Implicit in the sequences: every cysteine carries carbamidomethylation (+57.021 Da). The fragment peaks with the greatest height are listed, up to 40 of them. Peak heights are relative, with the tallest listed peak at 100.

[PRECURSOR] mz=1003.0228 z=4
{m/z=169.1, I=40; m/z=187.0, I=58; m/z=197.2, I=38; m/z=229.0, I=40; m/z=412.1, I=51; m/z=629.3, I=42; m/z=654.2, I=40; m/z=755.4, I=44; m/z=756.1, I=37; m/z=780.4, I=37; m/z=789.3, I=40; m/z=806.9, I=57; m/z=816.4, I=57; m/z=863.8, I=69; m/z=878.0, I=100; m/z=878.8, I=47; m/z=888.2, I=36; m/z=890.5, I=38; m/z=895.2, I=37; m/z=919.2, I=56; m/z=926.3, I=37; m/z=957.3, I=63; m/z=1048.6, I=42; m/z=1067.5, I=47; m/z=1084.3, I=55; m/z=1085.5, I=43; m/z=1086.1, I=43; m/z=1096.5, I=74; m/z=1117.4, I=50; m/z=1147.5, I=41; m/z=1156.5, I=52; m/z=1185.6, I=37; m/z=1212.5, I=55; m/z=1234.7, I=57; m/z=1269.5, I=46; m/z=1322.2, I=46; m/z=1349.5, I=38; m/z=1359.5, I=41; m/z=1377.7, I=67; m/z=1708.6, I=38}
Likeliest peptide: no peptide assigned
Measured neutral mass: 4008.062 Da

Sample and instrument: Protease for the digest: trypsin. The method of fragmentation was HCD. Fragment tolerance: 0.5 m/z.